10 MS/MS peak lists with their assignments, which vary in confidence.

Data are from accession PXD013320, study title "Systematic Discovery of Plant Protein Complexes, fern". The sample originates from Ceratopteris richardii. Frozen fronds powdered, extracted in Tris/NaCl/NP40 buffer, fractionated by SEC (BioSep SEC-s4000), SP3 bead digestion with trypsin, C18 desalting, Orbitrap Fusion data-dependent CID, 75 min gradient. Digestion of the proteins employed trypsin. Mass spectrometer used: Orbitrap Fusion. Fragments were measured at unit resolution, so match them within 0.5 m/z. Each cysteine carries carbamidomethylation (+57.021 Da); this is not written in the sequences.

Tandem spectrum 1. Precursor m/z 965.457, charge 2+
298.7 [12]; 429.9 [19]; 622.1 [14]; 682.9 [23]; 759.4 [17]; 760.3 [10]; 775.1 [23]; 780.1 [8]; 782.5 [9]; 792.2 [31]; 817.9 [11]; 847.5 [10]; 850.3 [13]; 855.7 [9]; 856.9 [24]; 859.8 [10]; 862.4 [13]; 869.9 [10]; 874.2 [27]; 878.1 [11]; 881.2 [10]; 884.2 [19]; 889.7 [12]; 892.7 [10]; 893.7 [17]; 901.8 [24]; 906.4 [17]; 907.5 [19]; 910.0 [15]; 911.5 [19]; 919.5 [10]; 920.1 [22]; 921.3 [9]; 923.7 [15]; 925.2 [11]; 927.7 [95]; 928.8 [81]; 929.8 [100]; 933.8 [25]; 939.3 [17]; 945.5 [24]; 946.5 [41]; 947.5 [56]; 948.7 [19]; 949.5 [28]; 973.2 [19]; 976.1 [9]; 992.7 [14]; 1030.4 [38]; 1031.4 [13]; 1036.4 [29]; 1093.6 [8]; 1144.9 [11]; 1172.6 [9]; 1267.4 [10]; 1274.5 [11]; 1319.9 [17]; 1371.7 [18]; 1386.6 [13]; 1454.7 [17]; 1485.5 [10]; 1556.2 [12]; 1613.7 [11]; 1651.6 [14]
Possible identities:
#1 LGM[+15.9949]GTNM[+15.9949]YPSSSLLGQNK (60%)
Identified fragments:
* 759.4 = y7
* 933.8 = y9
* 1030.4 = y10
* 1454.7 = y13
* 1371.7 = b13
* 760.3 = y7 isotope
* 1031.4 = y10 isotope

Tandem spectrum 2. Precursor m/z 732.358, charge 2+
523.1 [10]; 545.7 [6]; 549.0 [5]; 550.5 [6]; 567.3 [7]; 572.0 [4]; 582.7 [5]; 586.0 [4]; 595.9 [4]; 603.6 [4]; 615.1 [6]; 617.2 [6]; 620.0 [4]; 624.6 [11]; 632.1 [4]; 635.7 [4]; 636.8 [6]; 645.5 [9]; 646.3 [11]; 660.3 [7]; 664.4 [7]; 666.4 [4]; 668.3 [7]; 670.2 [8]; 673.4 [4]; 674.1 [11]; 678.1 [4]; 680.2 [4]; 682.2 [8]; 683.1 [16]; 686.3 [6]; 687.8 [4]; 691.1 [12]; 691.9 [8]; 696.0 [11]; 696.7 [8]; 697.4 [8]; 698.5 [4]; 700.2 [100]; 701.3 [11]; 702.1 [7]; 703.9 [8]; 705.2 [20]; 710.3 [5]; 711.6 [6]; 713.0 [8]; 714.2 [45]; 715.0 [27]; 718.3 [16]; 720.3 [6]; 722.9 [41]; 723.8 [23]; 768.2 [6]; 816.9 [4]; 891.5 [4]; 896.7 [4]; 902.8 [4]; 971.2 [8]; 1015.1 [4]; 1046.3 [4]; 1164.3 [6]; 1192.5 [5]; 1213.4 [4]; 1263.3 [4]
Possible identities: no peptide assigned

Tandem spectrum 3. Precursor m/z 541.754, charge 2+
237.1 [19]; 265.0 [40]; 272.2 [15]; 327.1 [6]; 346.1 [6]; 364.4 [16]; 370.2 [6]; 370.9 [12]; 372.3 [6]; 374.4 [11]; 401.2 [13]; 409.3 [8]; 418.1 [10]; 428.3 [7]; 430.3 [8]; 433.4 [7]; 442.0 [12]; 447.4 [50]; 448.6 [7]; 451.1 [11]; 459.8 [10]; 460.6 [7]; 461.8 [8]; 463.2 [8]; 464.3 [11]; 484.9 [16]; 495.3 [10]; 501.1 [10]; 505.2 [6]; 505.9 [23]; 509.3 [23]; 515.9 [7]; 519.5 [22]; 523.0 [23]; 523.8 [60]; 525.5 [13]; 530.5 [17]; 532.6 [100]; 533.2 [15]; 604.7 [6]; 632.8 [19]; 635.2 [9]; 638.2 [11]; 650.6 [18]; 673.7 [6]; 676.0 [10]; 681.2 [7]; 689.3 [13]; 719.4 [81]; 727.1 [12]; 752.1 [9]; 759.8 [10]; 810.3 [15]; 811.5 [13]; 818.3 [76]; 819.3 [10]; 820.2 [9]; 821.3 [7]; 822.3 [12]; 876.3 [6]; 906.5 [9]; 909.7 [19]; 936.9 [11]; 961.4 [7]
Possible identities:
#1 TYVSGDEPSK (65%)
Identified fragments:
* 719.4 = y7
* 818.3 = y8
* 265.0 = b2
* 364.4 = b3
* 451.1 = b4
* 346.1 = b3-H2O
* 433.4 = b4-H2O
* 237.1 = a2
* 532.6 = p-H2O^2
* 819.3 = y8 isotope

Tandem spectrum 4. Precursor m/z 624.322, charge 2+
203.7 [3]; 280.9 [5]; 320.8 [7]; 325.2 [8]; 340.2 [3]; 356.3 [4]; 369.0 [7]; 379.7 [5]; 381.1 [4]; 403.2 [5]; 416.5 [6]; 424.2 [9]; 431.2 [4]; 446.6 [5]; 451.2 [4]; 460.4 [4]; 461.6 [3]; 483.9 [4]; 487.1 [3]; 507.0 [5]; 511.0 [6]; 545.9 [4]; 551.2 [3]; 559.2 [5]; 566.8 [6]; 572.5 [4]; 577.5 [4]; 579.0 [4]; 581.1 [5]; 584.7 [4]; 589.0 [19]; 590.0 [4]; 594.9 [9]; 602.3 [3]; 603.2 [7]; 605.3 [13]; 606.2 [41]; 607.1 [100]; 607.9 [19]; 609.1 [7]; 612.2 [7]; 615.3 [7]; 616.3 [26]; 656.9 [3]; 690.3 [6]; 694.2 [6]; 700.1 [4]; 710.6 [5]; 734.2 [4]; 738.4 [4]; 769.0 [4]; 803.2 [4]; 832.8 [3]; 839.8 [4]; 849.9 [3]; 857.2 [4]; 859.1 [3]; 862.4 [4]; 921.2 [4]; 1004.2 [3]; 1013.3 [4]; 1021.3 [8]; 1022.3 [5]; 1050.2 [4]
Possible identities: none found

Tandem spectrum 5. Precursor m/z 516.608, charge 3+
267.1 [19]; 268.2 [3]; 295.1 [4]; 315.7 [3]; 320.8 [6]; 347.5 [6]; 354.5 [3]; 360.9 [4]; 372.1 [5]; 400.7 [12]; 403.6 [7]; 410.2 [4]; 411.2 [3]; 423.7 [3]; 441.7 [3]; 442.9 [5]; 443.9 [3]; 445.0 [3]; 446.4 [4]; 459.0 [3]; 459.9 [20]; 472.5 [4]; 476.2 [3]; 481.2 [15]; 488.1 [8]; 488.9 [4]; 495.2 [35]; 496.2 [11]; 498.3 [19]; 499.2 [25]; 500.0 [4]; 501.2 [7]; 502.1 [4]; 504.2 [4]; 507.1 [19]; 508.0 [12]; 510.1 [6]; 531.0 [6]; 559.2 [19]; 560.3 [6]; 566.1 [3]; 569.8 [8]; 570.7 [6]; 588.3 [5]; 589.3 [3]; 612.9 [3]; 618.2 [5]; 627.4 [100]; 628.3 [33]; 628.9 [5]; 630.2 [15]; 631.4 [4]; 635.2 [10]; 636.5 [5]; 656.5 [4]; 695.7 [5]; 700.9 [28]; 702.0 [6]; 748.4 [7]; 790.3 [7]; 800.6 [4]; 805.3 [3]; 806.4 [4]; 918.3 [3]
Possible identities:
#1 SGVLFM[+15.9949]PGLPSVAEK (30%)
Identified fragments:
* 267.1 = y5^2
* 630.2 = y6
* 800.6 = y8
* 400.7 = y8^2
* 504.2 = b5
* 748.4 = b7
* 805.3 = b8
* 459.9 = b9^2
* 499.2 = b10-H2O^2
* 631.4 = y6 isotope

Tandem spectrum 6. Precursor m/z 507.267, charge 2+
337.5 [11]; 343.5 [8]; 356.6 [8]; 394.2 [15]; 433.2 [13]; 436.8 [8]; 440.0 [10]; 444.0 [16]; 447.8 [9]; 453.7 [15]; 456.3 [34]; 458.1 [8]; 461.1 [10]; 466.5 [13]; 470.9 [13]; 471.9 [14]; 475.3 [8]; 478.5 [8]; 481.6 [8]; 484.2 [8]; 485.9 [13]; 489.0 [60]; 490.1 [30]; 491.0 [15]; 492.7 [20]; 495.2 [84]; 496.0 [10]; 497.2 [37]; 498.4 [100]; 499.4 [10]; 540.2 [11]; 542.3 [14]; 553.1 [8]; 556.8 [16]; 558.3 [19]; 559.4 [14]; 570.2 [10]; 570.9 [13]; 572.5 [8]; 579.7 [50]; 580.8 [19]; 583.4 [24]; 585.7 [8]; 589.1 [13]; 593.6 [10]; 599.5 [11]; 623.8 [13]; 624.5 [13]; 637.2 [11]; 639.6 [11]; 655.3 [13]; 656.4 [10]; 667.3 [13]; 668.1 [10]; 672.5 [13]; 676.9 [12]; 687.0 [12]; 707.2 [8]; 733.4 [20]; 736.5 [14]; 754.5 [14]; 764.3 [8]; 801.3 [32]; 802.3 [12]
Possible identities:
#1 LVESEPSPR (70%)
Identified fragments:
* 456.3 = y4
* 801.3 = y7
* 558.3 = b5
* 655.3 = b6
* 498.4 = p-H2O^2
* 802.3 = y7 isotope

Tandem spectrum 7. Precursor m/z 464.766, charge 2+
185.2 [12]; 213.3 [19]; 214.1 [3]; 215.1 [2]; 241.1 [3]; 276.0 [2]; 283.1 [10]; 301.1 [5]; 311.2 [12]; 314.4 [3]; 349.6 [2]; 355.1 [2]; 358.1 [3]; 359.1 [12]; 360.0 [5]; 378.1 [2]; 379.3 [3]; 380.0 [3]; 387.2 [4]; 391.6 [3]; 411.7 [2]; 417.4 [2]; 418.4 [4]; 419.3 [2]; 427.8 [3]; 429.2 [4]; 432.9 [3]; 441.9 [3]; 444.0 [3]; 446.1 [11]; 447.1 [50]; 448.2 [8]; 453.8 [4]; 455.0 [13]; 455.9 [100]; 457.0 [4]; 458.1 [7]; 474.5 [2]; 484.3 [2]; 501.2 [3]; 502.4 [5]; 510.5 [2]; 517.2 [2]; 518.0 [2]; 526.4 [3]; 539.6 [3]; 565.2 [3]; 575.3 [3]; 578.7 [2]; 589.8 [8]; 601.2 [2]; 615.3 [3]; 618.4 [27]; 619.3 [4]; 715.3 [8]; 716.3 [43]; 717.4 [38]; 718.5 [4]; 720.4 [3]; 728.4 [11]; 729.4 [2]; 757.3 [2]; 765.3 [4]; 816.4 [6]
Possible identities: no confident match

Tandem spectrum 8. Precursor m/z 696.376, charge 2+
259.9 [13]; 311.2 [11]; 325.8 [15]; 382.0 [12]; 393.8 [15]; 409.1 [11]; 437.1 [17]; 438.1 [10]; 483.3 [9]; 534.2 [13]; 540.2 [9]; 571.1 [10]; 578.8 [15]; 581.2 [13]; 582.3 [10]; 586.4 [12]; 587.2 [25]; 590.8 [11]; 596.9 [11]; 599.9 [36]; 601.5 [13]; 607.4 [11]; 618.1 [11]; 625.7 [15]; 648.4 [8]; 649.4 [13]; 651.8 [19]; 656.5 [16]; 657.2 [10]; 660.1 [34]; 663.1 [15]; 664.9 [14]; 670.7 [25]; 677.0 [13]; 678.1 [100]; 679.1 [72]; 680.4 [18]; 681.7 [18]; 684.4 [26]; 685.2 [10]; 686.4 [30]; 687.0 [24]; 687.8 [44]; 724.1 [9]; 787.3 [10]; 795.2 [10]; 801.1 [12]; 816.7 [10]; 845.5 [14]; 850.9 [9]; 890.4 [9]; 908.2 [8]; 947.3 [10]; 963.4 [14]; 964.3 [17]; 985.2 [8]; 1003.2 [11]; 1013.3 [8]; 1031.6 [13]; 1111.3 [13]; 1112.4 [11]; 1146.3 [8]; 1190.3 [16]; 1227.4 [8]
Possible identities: none found

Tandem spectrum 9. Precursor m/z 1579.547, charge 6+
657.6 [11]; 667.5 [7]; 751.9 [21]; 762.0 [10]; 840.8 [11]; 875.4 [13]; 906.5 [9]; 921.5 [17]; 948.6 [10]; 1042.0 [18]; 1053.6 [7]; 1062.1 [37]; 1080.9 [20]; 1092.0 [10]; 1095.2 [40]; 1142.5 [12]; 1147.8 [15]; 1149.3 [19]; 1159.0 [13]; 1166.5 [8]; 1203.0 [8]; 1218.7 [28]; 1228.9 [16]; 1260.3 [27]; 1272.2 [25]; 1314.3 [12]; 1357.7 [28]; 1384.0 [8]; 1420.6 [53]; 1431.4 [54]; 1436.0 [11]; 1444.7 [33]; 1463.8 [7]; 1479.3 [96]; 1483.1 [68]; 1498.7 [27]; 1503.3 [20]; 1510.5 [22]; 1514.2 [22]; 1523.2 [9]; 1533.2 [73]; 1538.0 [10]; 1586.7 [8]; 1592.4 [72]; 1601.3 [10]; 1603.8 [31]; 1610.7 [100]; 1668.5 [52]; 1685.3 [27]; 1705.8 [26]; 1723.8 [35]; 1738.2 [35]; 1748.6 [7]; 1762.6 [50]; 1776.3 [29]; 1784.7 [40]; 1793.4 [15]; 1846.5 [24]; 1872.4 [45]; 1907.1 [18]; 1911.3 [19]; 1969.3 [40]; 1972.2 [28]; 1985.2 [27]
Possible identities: not identified

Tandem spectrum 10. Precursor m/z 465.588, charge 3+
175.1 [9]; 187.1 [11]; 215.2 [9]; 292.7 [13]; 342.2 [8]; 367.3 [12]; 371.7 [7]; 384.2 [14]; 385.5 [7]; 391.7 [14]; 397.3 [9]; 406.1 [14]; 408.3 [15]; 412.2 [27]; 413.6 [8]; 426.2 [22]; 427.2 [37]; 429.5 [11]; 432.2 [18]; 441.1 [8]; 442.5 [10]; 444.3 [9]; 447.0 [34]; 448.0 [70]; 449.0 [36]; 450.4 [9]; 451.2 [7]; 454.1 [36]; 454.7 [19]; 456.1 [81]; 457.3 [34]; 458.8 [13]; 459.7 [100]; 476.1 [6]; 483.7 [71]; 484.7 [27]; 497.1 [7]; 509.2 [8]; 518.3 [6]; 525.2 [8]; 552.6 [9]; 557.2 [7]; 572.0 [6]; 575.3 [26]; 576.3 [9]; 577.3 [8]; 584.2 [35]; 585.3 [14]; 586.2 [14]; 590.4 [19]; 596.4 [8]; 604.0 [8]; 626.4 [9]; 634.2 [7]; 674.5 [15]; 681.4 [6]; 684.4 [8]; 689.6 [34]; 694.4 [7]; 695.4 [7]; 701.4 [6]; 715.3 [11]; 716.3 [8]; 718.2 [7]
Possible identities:
#1 QSNVLAVVSAGGHR (99%)
Identified fragments:
* 175.1 = y1
* 426.2 = y4
* 584.2 = y6
* 292.7 = y6^2
* 342.2 = y7^2
* 391.7 = y8^2
* 427.2 = y9^2
* 483.7 = y10^2
* 590.4 = y12^2
* 412.2 = b4-NH3
* 694.4 = b7-H2O
* 459.7 = p-H2O^3
* 585.3 = y6 isotope